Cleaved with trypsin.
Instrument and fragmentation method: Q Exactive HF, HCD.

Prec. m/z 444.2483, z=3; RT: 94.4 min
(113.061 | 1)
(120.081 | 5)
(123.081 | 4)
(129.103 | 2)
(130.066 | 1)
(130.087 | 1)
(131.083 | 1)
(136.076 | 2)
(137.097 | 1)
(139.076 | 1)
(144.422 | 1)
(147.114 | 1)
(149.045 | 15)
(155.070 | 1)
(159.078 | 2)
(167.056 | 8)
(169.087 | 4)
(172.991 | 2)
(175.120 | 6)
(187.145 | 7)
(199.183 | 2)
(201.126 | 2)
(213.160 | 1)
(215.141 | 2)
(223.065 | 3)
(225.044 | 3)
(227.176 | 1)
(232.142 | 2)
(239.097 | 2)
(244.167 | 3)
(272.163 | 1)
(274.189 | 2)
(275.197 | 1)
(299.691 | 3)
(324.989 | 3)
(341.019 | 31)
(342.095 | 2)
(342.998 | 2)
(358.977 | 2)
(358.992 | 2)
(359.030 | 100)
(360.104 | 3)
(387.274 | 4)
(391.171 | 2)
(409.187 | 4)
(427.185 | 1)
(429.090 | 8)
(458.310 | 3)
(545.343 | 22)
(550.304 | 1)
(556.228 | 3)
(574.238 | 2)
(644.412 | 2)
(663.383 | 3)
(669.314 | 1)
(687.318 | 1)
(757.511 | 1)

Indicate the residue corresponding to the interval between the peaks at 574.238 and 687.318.
The spacing of 113.080 matches leucine or isoleucine (L/I), whose residue mass is 113.084.

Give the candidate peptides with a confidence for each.
* TIEDDLVSALVR (0.99)

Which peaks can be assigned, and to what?
175.120 -> y1 | 274.189 -> y2 | 387.274 -> y3 | 458.310 -> y4 | 545.343 -> y5 | 644.412 -> y6 | 215.141 -> b2 | 574.238 -> b5 | 687.318 -> b6 | 556.228 -> b5-H2O | 669.314 -> b6-H2O | 187.145 -> a2

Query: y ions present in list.
y1, y2, y3, y4, y5 and y6.

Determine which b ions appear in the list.
b2, b5 and b6.

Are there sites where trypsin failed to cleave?
Missed sites: 0.